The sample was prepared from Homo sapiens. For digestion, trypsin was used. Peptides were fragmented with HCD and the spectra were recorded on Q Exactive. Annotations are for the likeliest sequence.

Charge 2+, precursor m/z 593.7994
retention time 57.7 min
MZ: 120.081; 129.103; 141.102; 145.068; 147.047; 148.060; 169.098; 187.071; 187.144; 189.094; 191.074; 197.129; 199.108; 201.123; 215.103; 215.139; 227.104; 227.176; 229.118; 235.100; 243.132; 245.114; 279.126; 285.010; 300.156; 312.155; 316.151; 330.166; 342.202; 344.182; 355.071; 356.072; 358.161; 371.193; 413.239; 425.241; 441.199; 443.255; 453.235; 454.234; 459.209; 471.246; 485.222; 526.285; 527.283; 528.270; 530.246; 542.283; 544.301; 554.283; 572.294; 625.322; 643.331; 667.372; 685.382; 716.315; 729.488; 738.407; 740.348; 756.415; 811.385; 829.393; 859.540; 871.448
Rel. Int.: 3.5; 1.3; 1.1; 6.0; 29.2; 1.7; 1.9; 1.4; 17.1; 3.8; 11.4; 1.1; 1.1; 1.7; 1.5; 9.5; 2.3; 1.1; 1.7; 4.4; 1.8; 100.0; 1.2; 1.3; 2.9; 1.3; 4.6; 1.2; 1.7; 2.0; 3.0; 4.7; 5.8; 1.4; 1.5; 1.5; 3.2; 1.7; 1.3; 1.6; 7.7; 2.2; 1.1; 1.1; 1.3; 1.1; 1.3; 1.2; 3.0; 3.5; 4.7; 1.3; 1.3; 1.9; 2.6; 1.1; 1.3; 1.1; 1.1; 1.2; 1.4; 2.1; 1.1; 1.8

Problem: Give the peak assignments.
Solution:
148.060 y1
245.114 y2
316.151 y3
215.139 b2
344.182 b3
459.209 b4
572.294 b5
685.382 b6
756.415 b7
871.448 b8
227.104 y2-H2O
197.129 b2-H2O
441.199 b4-H2O
554.283 b5-H2O
667.372 b6-H2O
738.407 b7-H2O
187.144 a2
544.301 a5
141.102 int AP-CO
169.098 int AP
187.071 int AD
201.123 int DI-CO
227.176 int IL
229.118 int DI
243.132 int LE
300.156 int LAD
342.202 int DIL
358.161 int LED
371.193 int LADA
413.239 int DILA
471.246 int LEDI

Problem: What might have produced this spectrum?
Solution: TLEDILADAPE (very strong)

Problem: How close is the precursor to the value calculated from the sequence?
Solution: Calculation gives m/z 593.7955, hence an error of +6.5 ppm.

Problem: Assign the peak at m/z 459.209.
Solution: Assignment for m/z 459.209: b4, i.e. the first 4 residues (TLED), charge 1+.

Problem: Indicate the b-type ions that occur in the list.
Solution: b2, b3, b4, b5, b6, b7 and b8.